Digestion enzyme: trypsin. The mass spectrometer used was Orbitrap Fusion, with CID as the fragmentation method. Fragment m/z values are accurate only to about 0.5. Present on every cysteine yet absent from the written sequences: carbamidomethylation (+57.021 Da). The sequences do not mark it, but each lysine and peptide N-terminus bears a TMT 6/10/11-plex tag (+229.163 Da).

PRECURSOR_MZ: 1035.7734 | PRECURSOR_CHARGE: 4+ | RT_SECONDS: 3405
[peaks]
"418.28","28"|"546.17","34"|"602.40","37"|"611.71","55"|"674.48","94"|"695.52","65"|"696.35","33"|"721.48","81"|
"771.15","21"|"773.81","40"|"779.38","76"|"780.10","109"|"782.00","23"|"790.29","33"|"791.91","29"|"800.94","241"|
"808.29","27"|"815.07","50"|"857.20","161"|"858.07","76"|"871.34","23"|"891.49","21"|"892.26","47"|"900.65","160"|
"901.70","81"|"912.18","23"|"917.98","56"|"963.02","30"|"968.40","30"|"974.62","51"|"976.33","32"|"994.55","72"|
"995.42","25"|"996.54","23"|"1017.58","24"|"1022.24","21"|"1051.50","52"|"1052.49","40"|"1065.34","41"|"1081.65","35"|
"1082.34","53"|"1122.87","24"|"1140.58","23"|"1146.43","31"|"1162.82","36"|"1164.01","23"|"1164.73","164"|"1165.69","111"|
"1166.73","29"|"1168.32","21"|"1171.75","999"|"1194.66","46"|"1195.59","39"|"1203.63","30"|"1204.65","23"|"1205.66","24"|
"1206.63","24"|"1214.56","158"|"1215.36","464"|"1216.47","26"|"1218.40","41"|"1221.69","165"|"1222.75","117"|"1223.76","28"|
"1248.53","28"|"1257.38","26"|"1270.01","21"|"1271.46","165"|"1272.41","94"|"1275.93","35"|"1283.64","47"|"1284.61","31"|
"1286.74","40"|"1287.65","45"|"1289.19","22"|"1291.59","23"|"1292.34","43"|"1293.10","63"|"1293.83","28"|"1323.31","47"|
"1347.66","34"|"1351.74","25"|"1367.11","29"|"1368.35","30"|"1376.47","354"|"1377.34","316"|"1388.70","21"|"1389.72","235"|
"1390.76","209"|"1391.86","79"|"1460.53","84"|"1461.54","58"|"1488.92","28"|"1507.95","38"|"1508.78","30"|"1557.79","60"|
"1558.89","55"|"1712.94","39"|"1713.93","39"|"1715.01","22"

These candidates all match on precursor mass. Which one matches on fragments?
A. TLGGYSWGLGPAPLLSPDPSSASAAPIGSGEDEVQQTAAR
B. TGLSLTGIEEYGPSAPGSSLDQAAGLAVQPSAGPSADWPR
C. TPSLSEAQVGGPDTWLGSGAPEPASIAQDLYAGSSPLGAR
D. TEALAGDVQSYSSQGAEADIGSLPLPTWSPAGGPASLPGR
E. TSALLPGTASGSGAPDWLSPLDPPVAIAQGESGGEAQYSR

Option A. Counting the matched b and y ions gives 27 for A, 2 for B, 4 for C, 3 for D and 6 for E.

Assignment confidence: 99%
Explained peaks:
ion	m/z
y4	418.28
y6	674.48
y9	1017.58
y13	1347.66
y15	1557.79
y25++	1214.56
y26++	1271.46
y28++	1376.47
b5	721.48
b7	994.55
b8	1051.50
b9	1164.73
b10	1221.69
b12	1389.72
b15	1712.94
b15++	857.20
b16++	900.65
b7 isotope	995.42
b8 isotope	1052.49
b9 isotope	1165.69
b10 isotope	1222.75
b12 isotope	1390.76
y15 isotope	1558.89
b15 isotope	1713.93